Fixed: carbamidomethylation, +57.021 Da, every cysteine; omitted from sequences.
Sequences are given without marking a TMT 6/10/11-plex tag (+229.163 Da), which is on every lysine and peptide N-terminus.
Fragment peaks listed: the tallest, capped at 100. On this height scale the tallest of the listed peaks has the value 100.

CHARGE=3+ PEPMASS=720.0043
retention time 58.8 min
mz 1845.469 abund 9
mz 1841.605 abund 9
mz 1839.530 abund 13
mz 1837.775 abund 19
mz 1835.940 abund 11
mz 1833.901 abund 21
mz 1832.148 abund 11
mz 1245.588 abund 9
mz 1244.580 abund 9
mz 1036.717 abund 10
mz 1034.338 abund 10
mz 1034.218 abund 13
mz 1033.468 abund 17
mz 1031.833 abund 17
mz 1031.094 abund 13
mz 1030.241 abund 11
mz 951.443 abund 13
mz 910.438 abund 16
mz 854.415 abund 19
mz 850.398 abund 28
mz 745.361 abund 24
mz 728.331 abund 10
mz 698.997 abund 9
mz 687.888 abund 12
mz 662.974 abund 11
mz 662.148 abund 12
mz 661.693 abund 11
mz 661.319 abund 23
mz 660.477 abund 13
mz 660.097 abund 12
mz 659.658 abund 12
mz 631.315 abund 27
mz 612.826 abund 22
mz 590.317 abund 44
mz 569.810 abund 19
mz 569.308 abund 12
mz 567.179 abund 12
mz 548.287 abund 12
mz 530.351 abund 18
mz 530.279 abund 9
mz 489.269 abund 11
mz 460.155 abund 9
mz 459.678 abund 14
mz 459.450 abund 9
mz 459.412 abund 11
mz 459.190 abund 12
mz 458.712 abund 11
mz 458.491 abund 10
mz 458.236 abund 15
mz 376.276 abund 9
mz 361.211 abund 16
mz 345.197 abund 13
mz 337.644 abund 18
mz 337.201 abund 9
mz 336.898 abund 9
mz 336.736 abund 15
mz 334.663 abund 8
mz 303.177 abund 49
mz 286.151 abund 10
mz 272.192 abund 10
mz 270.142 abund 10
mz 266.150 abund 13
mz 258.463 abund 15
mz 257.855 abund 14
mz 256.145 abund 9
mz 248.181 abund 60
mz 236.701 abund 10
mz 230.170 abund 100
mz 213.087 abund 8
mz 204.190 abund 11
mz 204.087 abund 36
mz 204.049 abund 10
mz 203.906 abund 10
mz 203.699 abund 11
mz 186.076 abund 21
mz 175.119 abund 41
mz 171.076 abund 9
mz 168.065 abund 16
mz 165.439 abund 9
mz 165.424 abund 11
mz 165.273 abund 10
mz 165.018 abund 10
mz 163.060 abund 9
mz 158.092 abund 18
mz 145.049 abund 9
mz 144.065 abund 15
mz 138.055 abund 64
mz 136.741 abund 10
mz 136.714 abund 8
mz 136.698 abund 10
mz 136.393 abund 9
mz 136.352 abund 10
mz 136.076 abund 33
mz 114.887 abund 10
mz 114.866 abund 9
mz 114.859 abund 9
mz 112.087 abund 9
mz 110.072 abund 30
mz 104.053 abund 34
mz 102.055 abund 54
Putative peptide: MAGTMETSEM(+15.99)VNGAAEQR
Confidence in the match: 90%
PTMs: oxidation on M10
Theoretical neutral mass: 2156.9703 Da
Backbone bonds with an ion: 9 of 17
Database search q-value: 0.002
Protein match: Spectrin beta chain, non-erythrocytic 1 (Sptbn1, Q62261)
Position in protein: 2140-2157
Organism: Mus musculus
Identified fragments:
- 102.06: imm(E)
- 104.05: imm(M)
- 112.09: imm(R-17)
- 158.09: y(1)-17
- 175.12: y(1)
- 230.17: whole tag
- 286.15: y(2)-17
- 303.18: y(2)
- 361.21: b(1)
- 489.27: b(3)
- 590.32: b(4)
- 631.32: y(6)
- 728.33: y(7)-17
- 745.36: y(7)
- 850.40: b(6)
- 951.44: b(7)
- 1244.58: y(12)-64
- 1245.59: y(12)-64 M+1

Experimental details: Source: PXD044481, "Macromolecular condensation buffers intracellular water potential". Derived from Mus musculus. Sample details: material: primary lung fibroblasts; tmt channels: control, hypoosmotic, hyperosmotic, low temperature, high temperature (duplicates) mixed in one run. Proteins were cut into peptides with trypsin. Which instrument and fragmentation? Q Exactive and HCD.